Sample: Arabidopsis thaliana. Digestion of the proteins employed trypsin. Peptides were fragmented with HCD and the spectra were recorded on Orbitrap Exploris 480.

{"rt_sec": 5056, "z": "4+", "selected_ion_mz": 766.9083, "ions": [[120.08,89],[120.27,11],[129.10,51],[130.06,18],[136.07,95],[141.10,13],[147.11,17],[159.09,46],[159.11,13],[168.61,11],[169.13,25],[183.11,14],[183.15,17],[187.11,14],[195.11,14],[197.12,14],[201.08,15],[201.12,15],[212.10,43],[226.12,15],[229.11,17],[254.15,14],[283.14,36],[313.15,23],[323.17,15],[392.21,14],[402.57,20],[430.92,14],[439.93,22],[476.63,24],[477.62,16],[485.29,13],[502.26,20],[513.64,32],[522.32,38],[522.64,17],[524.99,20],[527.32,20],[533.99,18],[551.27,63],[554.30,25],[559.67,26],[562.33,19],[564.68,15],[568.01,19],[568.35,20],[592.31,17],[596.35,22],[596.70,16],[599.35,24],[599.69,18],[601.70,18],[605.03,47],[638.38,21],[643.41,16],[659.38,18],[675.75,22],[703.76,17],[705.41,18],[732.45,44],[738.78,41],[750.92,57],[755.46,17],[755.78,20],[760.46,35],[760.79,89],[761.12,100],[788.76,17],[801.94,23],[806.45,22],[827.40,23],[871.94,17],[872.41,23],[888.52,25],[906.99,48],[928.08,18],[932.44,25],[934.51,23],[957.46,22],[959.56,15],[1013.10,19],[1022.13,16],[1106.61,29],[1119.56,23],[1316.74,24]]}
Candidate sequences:
- EAPVGFTPPQLDPNTPSPIFAGSTGGLLRK: good, 90%
Modifications: none
Calculated monoisotopic mass: 3063.6029 Da
Error: +0.4 ppm
Explained intensity: 18%
Bonds covered: 9 of 29
Neutral mass: 3063.604 Da
Fragment annotation:
m/z 120.08: immonium F
m/z 129.10: y1-H2O
m/z 147.11: y1
m/z 201.08: b2
m/z 643.41: y6
m/z 750.92: y15^2+
m/z 888.52: y9
m/z 906.99: y18^2+
m/z 959.56: y10
m/z 1106.61: y11
m/z 1119.56: b11-H2O
m/z 1316.74: y13